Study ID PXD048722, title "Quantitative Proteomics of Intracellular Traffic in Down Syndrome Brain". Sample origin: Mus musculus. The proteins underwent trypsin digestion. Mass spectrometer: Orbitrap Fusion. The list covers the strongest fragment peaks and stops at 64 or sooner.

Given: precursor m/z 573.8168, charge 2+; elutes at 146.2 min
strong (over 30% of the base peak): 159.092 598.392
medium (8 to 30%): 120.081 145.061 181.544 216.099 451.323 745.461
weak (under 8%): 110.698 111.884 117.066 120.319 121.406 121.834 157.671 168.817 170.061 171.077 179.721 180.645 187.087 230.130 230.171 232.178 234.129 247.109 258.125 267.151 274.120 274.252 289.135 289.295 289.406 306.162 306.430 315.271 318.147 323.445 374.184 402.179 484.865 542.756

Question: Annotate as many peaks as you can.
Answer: 451.323 is y1 +K(+304.21) | 598.392 is y2 +F | 745.461 is y3 +F | 145.061 is b2 +SG | 216.099 is b3 +A | 402.179 is b4 +W | 117.066 is a2 | 374.184 is a4 | 230.130 is int. AW-28 | 258.125 is int. AW | 120.081 is immonium F | 159.092 is immonium W

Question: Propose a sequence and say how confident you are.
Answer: SGAWFFK(+304.21) (0.95)

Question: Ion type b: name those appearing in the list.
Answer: b2, b3 and b4.